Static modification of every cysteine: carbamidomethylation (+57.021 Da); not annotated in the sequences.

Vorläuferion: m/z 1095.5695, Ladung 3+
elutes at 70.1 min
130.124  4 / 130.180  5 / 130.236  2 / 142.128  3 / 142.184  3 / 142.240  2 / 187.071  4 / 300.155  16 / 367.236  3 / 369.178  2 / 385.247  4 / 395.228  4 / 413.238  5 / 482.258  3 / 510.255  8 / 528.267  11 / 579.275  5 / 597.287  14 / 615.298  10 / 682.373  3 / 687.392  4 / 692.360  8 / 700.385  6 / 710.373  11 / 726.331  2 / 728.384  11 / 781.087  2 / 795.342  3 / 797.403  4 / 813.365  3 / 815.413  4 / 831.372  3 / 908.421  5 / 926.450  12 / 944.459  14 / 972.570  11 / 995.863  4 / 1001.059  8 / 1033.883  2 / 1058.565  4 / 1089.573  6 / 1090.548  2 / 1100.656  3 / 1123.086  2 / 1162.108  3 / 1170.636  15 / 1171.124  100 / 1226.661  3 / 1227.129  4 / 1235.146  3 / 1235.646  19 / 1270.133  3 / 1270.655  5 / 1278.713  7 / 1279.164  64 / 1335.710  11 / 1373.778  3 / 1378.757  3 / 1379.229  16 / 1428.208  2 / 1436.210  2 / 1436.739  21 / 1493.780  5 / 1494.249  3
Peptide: EGLLDSISEPQDGQQ[+0.9840]SLLSWKPSGSVLATIK
Posterior probability: 45%
Next best: EGLLDSISEPQDGQ[+0.9840]QSLLSWKPSGSVLATIK (40%)
The fragments leave the site open.
Protein: Elongator complex protein 1 (elp1, O59704)
Organism: Schizosaccharomyces pombe
Assigned peaks, taking the likeliest candidate:
y10: 972.57
y11: 1100.66
y13: 1373.78
y13++: 687.39
y19++: 1001.06
y20++: 1058.57
y22++: 1171.12
y23++: 1235.65
y24++: 1279.16
y25++: 1335.71
y26++: 1379.23
y27++: 1436.74
b2: 187.07
b3: 300.16
b4: 413.24
b5: 528.27
b6: 615.30
b7: 728.38
b8: 815.41
b9: 944.46
y22-H2O++: 1162.11
y23-NH3++: 1227.13
y24-NH3++: 1270.66
y27-NH3++: 1428.21
b4-H2O: 395.23
b5-H2O: 510.26
b6-H2O: 597.29
b7-H2O: 710.37
b8-H2O: 797.40
b9-H2O: 926.45
a4: 385.25
a7: 700.39
precursor-H2O+++: 1089.57

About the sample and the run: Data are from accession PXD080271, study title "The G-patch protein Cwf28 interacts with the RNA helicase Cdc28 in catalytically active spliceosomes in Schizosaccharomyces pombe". Sample species: Schizosaccharomyces pombe. Conditions of this sample: strain: h- cwf28-TAP::KanMX4; genotype: Cwf28 C-terminally TAP-tagged; material: tandem affinity purification eluate from cells; treatment: bait: Cwf28-TAP; medium: YE + 5S, 32 °C; extract: tandem affinity purification, tryptic digest. Protease used: trypsin. MS instrument: LTQ Orbitrap Elite | fragmentation: HCD.